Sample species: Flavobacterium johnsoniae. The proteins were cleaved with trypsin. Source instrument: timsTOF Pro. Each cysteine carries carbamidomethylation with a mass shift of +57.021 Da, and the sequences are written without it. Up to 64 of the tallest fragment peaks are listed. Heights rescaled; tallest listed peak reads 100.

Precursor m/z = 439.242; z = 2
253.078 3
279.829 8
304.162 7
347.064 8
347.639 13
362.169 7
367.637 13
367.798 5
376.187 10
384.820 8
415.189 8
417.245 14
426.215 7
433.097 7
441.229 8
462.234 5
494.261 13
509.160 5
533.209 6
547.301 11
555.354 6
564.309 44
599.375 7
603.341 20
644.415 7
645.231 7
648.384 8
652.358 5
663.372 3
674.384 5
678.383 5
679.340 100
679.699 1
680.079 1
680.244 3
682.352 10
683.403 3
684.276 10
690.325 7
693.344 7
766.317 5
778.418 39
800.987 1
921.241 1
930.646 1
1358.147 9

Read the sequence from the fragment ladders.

Neutral mass 876.469 Da (precursor m/z 439.242, 2+).

We read the y series from the C-terminus, starting from water plus a proton (19.018):
y2 304.162: +285.144 = a gap that fits E + R, or V + W (order open)
y3 417.245: +113.083 = L/I
y4 564.309: +147.064 = F
y5 679.340: +115.031 = D
y6 778.418: +99.078 = V
Intact peptide (MH+) less the final y ion: 99.06 = V

Combined: VVDFL<gap 285.144>. These steps give only the mass of each gap. Mass does not tell L from I, so L stands for either.

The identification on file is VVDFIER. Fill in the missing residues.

- ER: calculated 285.144, observed 285.144
Calculated mass 876.471 Da; observed 876.469 Da.

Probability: 0.98
Peak identities:
| m/z | ion |
|---|---|
| 679.34 | y5 |
| 564.31 | y4 |
| 778.42 | y6 |
| 417.25 | y3 |
| 376.19 | int. DFI |
| 362.17 | int. VDF |
| 304.16 | y2 |